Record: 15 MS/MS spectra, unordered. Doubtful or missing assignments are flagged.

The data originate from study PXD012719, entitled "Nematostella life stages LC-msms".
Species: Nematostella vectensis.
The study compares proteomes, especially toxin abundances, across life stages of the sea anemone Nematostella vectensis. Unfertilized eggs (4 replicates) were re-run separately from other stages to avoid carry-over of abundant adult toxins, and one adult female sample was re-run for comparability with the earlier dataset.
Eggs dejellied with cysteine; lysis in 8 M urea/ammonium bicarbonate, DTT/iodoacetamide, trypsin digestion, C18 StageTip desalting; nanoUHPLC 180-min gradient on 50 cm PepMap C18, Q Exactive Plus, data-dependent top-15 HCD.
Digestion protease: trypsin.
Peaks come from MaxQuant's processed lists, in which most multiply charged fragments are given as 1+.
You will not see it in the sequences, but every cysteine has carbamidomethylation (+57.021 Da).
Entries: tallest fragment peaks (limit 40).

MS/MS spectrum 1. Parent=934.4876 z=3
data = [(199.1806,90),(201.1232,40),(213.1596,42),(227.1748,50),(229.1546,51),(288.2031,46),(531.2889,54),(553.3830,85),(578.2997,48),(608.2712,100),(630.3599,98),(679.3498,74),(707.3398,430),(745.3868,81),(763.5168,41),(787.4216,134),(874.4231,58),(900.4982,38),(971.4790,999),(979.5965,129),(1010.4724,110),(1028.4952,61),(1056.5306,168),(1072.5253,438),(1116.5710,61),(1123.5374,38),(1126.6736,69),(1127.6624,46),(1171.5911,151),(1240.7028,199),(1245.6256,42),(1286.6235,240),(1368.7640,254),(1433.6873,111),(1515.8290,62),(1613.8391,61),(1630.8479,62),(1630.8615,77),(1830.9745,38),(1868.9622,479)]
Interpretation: LLGLRPLTDFNQFDVTPEDVNELR, almost certain
Intensity explained: 64%
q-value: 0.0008
Interpreted peaks: 199.18 (a(2)) | 201.12 (internal VT) | 227.17 (b(2)) | 288.20 (y(2)) | 531.29 (y(4)) | 553.38 (b(5)) | 630.36 (y(5)) | 745.39 (y(6)) | 763.52 (b(7)) | 874.42 (y(7)) | 971.48 (y(8)) | 979.60 (b(9)) | 1072.53 (y(9)) | 1126.67 (b(10)) | 1171.59 (y(10)) | 1240.70 (b(11)) | 1286.62 (y(11)) | 1368.76 (b(12)) | 1433.69 (y(12)) | 1515.83 (b(13)) | 1613.84 (b(14)-17) | 1630.86 (b(14)) | 1830.97 (b(16))

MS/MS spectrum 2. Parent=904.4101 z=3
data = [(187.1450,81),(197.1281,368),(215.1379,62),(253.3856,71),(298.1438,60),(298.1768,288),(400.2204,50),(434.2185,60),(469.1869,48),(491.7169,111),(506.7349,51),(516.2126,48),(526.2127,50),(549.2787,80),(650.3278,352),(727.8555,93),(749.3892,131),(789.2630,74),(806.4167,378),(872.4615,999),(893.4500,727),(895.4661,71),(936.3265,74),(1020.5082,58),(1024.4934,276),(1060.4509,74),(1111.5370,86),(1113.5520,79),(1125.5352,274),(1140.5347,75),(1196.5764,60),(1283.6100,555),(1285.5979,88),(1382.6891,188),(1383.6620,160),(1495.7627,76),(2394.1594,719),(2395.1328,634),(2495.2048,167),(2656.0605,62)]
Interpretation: CESDPEAFIGIACEM[Oxidation]IPLEVVCR, about even
Interpreted peaks: 434.22 (y(3)) | 789.26 (b(7)) | 872.46 (y(7)) | 936.33 (b(8))

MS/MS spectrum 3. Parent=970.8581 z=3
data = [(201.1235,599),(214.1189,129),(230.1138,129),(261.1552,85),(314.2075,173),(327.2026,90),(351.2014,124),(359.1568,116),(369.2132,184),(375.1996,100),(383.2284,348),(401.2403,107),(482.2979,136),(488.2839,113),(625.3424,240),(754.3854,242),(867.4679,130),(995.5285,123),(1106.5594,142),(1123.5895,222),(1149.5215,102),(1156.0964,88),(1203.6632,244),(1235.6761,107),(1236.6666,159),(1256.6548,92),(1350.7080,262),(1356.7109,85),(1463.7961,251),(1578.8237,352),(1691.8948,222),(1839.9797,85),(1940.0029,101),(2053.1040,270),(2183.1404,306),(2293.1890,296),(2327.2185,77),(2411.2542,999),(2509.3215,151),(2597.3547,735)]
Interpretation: SLISVTQELTFLDLNIQQIEHLNNK, almost certain
Intensity explained: 78%
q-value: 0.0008
Interpreted peaks: 201.12 (b(2)) | 230.11 (internal TQ) | 261.16 (y(2)) | 314.21 (b(3)) | 359.16 (internal TQE) | 375.20 (y(3)) | 383.23 (b(4)-18) | 401.24 (b(4)) | 482.30 (b(5)-18) | 488.28 (y(4)) | 625.34 (y(5)) | 754.39 (y(6)) | 867.47 (y(7)) | 995.53 (y(8)) | 1106.56 (y(9)-17) | 1123.59 (y(9)) | 1236.67 (y(10)) | 1350.71 (y(11)) | 1463.80 (y(12)) | 1578.82 (y(13)) | 1691.89 (y(14)) | 1940.00 (y(16)) | 2053.10 (y(17)) | 2293.19 (y(19)-17) | 2411.25 (y(20)) | 2597.35 (y(22))

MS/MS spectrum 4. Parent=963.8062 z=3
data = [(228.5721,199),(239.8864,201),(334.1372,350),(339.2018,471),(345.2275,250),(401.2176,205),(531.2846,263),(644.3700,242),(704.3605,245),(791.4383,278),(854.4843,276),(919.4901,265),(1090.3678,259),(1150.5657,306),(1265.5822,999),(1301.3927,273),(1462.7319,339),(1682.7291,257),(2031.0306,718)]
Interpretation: EGTDASQGIPQLISNIDACQFIADAVR, highly likely
Intensity explained: 59%
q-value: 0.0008
Interpreted peaks: 339.20 (internal IPQ) | 345.23 (y(3)) | 531.28 (y(5)) | 644.37 (y(6)) | 791.44 (y(7)) | 919.49 (y(8)) | 1150.57 (y(10)) | 1265.58 (y(11)) | 2031.03 (y(18))

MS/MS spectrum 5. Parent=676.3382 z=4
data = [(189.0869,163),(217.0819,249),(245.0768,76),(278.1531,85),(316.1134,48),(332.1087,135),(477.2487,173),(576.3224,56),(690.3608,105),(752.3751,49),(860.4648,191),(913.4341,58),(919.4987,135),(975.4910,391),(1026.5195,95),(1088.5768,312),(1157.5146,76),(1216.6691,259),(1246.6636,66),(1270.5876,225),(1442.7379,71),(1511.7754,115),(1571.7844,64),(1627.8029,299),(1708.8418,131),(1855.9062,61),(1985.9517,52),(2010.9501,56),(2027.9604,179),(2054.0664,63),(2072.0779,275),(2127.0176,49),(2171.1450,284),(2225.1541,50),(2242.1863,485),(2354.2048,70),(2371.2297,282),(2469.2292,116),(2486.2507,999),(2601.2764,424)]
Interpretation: TDDEAVQREEEAIKLDGLNVAQMK, almost certain
Intensity explained: 76%
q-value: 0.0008
Interpreted peaks: 189.09 (a(2)) | 217.08 (b(2)) | 245.08 (internal DE) | 278.15 (y(2)) | 316.11 (internal DEA) | 332.11 (b(3)) | 477.25 (y(4)) | 576.32 (y(5)) | 690.36 (y(6)) | 860.46 (y(8)) | 913.43 (b(16)-17^2+) | 975.49 (y(9)) | 1088.58 (y(10)) | 1216.67 (y(11)) | 2054.07 (y(18)-18) | 2072.08 (y(18)) | 2127.02 (b(19)) | 2171.15 (y(19)) | 2225.15 (y(20)-17) | 2242.19 (y(20)) | 2354.20 (y(21)-17) | 2371.23 (y(21)) | 2469.23 (y(22)-17) | 2486.25 (y(22)) | 2601.28 (y(23))

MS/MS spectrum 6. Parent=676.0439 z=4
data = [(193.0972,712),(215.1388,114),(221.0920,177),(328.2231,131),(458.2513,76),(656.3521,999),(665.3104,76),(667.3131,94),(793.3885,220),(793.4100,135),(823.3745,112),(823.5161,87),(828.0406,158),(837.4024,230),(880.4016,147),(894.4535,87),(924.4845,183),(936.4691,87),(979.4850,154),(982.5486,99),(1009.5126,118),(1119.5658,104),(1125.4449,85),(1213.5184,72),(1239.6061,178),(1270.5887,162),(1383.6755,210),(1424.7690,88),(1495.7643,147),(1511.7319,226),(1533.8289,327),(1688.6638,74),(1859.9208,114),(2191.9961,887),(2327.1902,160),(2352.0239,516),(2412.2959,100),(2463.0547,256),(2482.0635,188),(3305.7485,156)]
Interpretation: GYECPEERDYYPYWHPTPWR, highly likely
Intensity explained: 50%
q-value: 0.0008
Interpreted peaks: 193.10 (a(2)) | 221.09 (b(2)) | 458.25 (y(3)) | 656.35 (y(5)) | 793.41 (y(6)) | 979.49 (y(7)) | 1239.61 (y(9)) | 2192.00 (y(16)) | 2352.02 (y(17)) | 2463.05 (y(18)-18)

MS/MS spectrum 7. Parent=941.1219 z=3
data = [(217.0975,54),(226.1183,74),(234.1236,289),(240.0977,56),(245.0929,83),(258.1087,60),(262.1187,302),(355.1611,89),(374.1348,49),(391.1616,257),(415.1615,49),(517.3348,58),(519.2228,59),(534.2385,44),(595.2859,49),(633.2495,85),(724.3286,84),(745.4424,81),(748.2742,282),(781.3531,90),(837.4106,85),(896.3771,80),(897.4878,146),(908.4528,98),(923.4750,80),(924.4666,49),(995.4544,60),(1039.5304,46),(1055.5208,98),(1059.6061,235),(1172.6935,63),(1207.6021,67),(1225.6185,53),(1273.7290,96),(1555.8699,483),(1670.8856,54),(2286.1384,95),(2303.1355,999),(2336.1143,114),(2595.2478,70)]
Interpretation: NFEQPQEYDDPNATISNILDELKK, highly likely
Intensity explained: 75%
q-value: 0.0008
Interpreted peaks: 226.12 (internal QP) | 234.12 (a(2)) | 240.10 (internal EQ-18) | 245.09 (b(2)-17) | 258.11 (internal EQ) | 262.12 (b(2)) | 355.16 (internal EQP) | 374.13 (b(3)-17) | 391.16 (b(3)) | 517.33 (y(4)) | 519.22 (b(4)) | 633.25 (internal PQEYD) | 745.44 (y(6)) | 748.27 (internal PQEYDD) | 1039.53 (y(18)^2+) | 1059.61 (y(9)) | 1172.69 (y(10)) | 1207.60 (y(21)-17^2+) | 1273.73 (y(11)) | 1555.87 (y(14)) | 1670.89 (y(15)) | 2286.14 (y(20)-17) | 2303.14 (y(20))

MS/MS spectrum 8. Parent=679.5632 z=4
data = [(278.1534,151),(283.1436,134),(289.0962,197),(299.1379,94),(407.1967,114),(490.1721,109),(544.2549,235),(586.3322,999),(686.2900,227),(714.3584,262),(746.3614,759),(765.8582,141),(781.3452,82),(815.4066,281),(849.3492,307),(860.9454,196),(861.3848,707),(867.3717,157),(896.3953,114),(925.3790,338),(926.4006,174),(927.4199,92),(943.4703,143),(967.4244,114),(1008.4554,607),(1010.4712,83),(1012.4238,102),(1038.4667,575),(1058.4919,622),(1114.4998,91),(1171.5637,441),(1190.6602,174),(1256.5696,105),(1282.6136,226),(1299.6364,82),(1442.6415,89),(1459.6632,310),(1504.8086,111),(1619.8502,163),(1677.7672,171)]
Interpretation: AAENGHVMDIFACQLDQTGLHEMK, almost certain
Intensity explained: 45%
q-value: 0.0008
Interpreted peaks: 278.15 (y(2)) | 289.10 (internal CQ) | 407.20 (y(3)) | 544.25 (y(4)) | 714.36 (y(6)) | 765.86 (y(13)^2+) | 815.41 (y(7)) | 925.38 (b(9)) | 943.47 (y(8)) | 1010.47 (a(10)) | 1038.47 (b(10)) | 1058.49 (y(9)) | 1171.56 (y(10)) | 1256.57 (b(12)) | 1282.61 (y(11)-17) | 1299.64 (y(11)) | 1442.64 (y(12)-17) | 1459.66 (y(12)) | 1677.77 (y(14))

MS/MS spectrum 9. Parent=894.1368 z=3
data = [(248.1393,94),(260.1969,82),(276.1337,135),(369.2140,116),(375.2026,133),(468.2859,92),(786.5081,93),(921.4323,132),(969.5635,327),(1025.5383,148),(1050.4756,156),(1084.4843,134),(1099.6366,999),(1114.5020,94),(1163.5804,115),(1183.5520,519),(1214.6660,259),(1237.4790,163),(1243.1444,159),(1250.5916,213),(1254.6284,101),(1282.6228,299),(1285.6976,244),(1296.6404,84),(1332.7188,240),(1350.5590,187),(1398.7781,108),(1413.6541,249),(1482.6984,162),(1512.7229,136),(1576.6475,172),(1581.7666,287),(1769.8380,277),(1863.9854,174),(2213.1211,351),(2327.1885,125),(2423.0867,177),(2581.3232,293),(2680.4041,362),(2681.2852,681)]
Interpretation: VPSALYWGGHDVLADPTDVKDLLAK, highly likely
Intensity explained: 50%
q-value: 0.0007
Interpreted peaks: 369.21 (internal PSAL) | 468.29 (b(5)) | 786.51 (y(7)) | 1025.54 (y(19)^2+) | 1099.64 (y(10)) | 1183.55 (b(11)) | 1214.67 (y(11)) | 1254.63 (a(12)) | 1282.62 (b(12)) | 1285.70 (y(12)) | 1398.78 (y(13)) | 1581.77 (b(15)) | 1863.99 (y(18)) | 2213.12 (y(20)) | 2581.32 (y(24)) | 2680.40 (precursor)

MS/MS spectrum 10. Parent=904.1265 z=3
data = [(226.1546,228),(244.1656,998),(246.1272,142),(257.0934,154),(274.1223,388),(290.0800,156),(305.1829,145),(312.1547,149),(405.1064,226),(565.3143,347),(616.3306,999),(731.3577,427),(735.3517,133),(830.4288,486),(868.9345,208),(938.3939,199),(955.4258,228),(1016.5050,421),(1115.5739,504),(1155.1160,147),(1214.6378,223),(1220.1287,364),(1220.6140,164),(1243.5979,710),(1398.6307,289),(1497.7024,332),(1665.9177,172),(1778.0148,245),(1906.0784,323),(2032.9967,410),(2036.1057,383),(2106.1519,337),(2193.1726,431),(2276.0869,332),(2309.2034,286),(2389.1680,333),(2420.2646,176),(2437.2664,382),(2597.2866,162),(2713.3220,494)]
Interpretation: ICEDSAEQLDSDALNRPLNVLIPK, highly likely
Intensity explained: 29%
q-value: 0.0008
Interpreted peaks: 226.15 (y(2)-18) | 244.17 (y(2)) | 246.13 (a(2)) | 274.12 (b(2)) | 405.11 (internal CED) | 1778.01 (y(16)) | 1906.08 (y(17)) | 2106.15 (y(19)) | 2193.17 (y(20)) | 2437.27 (y(22)) | 2597.29 (y(23))

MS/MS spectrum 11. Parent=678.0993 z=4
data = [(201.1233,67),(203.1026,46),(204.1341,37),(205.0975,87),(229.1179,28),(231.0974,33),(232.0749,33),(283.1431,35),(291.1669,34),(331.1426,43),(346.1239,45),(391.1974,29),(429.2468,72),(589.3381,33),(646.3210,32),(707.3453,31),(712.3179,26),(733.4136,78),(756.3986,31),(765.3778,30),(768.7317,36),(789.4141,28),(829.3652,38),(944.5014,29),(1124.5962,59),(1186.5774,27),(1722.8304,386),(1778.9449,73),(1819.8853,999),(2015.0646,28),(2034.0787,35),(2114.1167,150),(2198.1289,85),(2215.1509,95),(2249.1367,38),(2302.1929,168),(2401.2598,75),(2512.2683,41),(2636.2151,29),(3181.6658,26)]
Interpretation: VVNYLSTLPPEDRPFGIVYEESGK, highly likely
Intensity explained: 53%
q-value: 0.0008
Interpreted peaks: 201.12 (internal LS) | 204.13 (y(2)) | 205.10 (internal FG) | 291.17 (y(3)) | 346.12 (internal EES) | 391.20 (internal NYL) | 589.34 (b(5)) | 712.32 (y(6)) | 1722.83 (y(15)) | 1819.89 (y(16))

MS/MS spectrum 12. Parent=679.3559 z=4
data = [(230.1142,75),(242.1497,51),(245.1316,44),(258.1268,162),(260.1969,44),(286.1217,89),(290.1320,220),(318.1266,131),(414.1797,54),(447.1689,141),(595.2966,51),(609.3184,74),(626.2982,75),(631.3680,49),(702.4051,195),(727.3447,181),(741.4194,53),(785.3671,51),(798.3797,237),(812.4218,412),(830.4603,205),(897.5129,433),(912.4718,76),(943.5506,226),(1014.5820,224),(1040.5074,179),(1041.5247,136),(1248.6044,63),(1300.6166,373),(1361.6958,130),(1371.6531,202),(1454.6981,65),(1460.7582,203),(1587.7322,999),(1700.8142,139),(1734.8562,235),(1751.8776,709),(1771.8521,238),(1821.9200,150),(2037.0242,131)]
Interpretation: IMVHQPHGGASGQATDIAIQAEEILK, highly likely
Intensity explained: 42%
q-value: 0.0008
Interpreted peaks: 242.15 (internal IQ) | 245.13 (b(2)) | 260.20 (y(2)) | 609.32 (b(5)) | 631.37 (y(5)) | 702.41 (y(6)) | 785.37 (b(16)-18^2+) | 830.46 (y(7)) | 943.55 (y(8)) | 1014.58 (y(9)) | 1300.62 (b(13)) | 1371.65 (b(14)) | 1454.70 (b(15)-18) | 1587.73 (b(16)) | 1700.81 (b(17)) | 1771.85 (b(18))

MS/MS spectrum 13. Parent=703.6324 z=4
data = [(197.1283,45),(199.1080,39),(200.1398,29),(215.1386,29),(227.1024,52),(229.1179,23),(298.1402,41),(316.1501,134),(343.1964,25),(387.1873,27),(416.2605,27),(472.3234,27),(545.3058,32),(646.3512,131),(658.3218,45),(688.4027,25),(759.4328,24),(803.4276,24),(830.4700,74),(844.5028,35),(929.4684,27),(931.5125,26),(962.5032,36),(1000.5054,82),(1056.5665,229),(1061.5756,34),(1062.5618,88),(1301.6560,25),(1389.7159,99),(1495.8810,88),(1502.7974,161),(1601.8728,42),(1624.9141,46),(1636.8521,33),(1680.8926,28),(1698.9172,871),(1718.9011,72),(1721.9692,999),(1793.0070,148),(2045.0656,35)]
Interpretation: TLQPFVENALPVIAQQMKDESVVVR, almost certain
Intensity explained: 46%
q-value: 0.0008
Interpreted peaks: 197.13 (b(2)-18) | 215.14 (b(2)) | 229.12 (internal VE) | 298.14 (internal ESV-18) | 316.15 (internal ESV) | 343.20 (b(3)) | 472.32 (y(4)) | 658.32 (internal PFVENA) | 688.40 (y(6)) | 803.43 (y(7)) | 929.47 (b(8)) | 931.51 (y(8)) | 1000.51 (b(9)) | 1062.56 (y(9)) | 1301.66 (y(11)-17) | 1389.72 (y(12)) | 1502.80 (y(13)) | 1601.87 (y(14)) | 1680.89 (y(15)-18) | 1698.92 (y(15))

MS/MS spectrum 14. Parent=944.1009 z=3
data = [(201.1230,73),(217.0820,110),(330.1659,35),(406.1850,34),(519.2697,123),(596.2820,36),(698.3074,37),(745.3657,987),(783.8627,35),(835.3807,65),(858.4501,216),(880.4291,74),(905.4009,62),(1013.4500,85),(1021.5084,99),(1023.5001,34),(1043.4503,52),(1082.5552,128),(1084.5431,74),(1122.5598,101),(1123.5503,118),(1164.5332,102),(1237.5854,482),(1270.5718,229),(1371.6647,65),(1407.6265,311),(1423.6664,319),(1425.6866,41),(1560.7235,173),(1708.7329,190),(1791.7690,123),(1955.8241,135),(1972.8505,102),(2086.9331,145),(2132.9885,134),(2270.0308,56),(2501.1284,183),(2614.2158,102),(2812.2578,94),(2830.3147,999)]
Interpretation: TDISSGHSIDWAHWDTYIPELACR, almost certain
Intensity explained: 67%
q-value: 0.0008
Interpreted peaks: 201.12 (internal IS) | 217.08 (b(2)) | 330.17 (b(3)) | 406.19 (y(3)) | 519.27 (y(4)) | 698.31 (b(7)) | 745.37 (y(6)) | 858.45 (y(7)) | 905.40 (b(16)^2+) | 1013.45 (b(10)) | 1021.51 (y(8)) | 1122.56 (y(9)) | 1237.59 (y(10)) | 1270.57 (b(12)) | 1407.63 (b(13)) | 1423.67 (y(11)) | 1560.72 (y(12)) | 1708.73 (b(15)) | 1791.77 (b(16)-18) | 1972.85 (b(17)) | 2132.99 (y(17)) | 2270.03 (y(18)) | 2501.13 (y(21)) | 2614.22 (y(22))

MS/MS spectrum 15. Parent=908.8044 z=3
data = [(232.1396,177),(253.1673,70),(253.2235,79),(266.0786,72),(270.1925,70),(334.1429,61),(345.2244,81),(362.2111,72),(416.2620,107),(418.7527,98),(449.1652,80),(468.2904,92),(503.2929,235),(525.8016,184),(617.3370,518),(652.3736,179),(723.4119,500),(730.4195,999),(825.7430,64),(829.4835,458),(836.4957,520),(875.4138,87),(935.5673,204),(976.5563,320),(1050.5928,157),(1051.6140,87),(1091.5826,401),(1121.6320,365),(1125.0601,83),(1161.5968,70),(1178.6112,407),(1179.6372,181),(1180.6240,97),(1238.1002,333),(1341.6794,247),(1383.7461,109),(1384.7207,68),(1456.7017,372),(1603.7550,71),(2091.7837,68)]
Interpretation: IRPDAVALVDAFDYSDFVLNSALGR, almost certain
Intensity explained: 84%
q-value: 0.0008
Interpreted peaks: 232.14 (y(2)) | 253.17 (b(2)-17) | 270.19 (b(2)) | 345.22 (y(3)) | 362.21 (b(7)^2+) | 416.26 (y(4)) | 418.75 (b(8)^2+) | 449.17 (internal DAFD) | 468.29 (b(9)^2+) | 503.29 (y(5)) | 525.80 (b(10)^2+) | 617.34 (y(6)) | 652.37 (b(6)) | 723.41 (b(7)) | 730.42 (y(7)) | 829.48 (y(8)) | 836.50 (b(8)) | 935.57 (b(9)) | 976.56 (y(9)) | 1050.59 (b(10)) | 1091.58 (y(10)) | 1121.63 (b(11)) | 1161.60 (y(11)-17) | 1178.61 (y(11)) | 1341.68 (y(12)) | 1456.70 (y(13)) | 1603.76 (y(14))